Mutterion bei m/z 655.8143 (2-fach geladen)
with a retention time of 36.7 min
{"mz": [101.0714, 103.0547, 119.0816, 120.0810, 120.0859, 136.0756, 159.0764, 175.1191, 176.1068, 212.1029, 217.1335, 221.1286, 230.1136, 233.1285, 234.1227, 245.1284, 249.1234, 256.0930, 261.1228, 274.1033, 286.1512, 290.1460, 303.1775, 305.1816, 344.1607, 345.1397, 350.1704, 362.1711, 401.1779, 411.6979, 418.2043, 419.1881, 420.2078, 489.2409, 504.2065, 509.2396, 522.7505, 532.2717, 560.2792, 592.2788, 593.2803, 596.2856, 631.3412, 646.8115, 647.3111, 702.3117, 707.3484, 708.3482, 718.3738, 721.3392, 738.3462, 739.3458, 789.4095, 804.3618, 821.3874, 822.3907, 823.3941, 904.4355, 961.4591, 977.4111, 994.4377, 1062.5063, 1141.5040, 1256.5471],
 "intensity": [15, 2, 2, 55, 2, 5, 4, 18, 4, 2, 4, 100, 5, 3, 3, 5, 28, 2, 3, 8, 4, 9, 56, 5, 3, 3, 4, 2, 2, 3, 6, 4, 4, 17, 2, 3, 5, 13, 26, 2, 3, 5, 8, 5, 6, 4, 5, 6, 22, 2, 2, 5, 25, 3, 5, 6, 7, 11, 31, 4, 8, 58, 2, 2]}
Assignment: TFTGDASVLEDR (confident, 99%)
PTMs: none; Molecular formula: C55H87N15O22; Matched intensity: 63%; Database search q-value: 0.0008; Protein match: C-phycocyanin beta subunit (cpcB, Q54714); Protein positions: 97-108
Ion assignments: 175.1191 = y1 | 290.1460 = y2 | 419.1881 = y3 | 532.2717 = y4 | 631.3412 = y5 | 718.3738 = y6 | 789.4095 = y7 | 904.4355 = y8 | 961.4591 = y9 | 1062.5063 = y10 | 249.1234 = b2 | 350.1704 = b3 | 401.1779 = y3-H2O | 522.7505 = y10-H2O^2+ | 596.2856 = y11-H2O^2+ | 504.2065 = b5-H2O | 221.1286 = a2 | 646.8115 = prec-H2O^2+ | 159.0764 = TG internal | 256.0930 = TGD-H2O internal | 274.1033 = TGD internal | 345.1397 = TGDA internal | 120.0810 = imm F | 647.3111 = prec-H2O^2+ isotope

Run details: In terms of species, the sample is from Synechocystis sp. PCC 6803 substr. GT-I. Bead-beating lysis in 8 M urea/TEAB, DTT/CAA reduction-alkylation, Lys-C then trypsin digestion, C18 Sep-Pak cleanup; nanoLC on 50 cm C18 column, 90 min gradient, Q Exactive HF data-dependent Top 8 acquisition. Digestion was done with trypsin. Recorded with HCD fragmentation (instrument: Q Exactive HF).